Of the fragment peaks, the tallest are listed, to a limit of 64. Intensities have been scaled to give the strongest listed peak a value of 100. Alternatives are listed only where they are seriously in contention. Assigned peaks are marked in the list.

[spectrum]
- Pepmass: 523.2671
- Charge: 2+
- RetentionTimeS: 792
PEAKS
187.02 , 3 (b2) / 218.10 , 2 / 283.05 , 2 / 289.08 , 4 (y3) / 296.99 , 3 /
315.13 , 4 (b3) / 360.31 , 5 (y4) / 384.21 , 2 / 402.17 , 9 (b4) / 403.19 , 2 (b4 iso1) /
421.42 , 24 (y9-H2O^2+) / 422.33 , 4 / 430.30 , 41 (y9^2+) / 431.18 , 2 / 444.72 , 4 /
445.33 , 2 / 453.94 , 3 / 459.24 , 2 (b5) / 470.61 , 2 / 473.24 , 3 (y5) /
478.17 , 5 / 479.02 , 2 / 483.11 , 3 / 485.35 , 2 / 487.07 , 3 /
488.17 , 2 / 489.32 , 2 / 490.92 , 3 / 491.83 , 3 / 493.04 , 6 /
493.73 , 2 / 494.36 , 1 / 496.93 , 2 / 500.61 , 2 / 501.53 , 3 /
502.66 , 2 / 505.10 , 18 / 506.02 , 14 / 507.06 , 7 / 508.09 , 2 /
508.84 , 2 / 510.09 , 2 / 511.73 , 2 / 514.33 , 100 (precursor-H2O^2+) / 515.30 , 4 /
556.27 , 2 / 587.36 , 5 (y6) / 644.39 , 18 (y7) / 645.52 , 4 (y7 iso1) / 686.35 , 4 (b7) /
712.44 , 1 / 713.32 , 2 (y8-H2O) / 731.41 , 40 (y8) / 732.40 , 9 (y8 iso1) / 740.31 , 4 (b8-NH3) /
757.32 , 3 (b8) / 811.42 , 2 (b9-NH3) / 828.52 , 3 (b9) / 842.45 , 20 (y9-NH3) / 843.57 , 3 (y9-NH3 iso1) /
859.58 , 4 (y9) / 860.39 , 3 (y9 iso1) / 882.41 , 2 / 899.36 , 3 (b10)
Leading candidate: DAQSGNIAAAK [confident, 99%]
Mass error: -0.3 ppm; Intensity explained: 72%; Bonds covered: 9 of 10; Precursor neutral mass: 1044.520 Da; Stretches of unproven order: D1-A2

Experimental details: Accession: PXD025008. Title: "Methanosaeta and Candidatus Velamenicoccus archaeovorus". enzyme=trypsin. Acquisition: CID on LTQ Orbitrap Velos. Low-resolution MS/MS; allow 0.5 m/z on fragment masses.